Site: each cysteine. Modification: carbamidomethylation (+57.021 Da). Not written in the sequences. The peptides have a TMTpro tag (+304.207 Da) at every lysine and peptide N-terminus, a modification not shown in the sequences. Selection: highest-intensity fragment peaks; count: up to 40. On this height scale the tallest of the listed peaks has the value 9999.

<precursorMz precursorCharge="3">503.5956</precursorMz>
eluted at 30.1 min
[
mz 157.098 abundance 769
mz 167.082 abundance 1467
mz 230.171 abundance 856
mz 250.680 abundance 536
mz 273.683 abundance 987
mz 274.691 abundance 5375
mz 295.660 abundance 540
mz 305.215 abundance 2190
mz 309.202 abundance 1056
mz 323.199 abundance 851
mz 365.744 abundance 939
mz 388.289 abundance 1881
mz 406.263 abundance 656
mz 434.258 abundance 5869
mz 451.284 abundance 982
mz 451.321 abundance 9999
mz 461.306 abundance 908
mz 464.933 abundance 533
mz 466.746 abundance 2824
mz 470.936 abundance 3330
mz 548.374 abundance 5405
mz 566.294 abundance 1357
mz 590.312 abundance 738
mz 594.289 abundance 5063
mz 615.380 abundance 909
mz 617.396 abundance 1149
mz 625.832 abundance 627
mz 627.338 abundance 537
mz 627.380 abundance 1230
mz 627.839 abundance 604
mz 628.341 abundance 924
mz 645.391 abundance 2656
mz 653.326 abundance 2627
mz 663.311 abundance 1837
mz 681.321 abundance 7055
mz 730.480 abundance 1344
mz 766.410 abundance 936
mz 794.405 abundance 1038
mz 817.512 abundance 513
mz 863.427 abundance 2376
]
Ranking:
* ECSLS[Phospho]PK (prob. 0.99)
PTMs: phosphorylation on S5; Formula: C49[13C]14H108N11[15N]4O22PS; Monoisotopic mass: 1507.7603 Da; Bonds covered: 6 of 6; Source protein: Dematin (Dmtn, Q9WV69); Position in protein: 83-89; Organism: Mus musculus; Precursor neutral mass: 1507.765 Da
Ions assigned: 274.69 (y2²⁺), 305.22 (whole tag), 309.20 (y3-H3PO4²⁺), 365.74 (y4-H3PO4²⁺), 406.26 (a1), 434.26 (b1), 451.32 (y1), 470.94 (parent-H3PO4³⁺), 548.37 (y2), 566.29 (a2), 594.29 (b2), 617.40 (y3-H3PO4), 653.33 (a3), 663.31 (b3-H2O), 681.32 (b3), 730.48 (y4-H3PO4), 766.41 (a4), 794.41 (b4), 817.51 (y5-H3PO4), 863.43 (b5-H3PO4)

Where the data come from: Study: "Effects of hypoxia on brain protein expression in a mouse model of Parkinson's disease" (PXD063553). Taxonomy: Mus musculus. Recorded for this sample: strain: C57BL/6J; material: substantia nigra; extract: phosphopeptide enrichment (Fe-NTA); method: TMTpro multiplex, Orbitrap LC-MS/MS; mixed conditions: alpha-synuclein monomer or preformed fibril injection, normoxia (21% oxygen) or hypoxia (11% oxygen). The sample was digested using trypsin. The peptide ions were fragmented by HCD.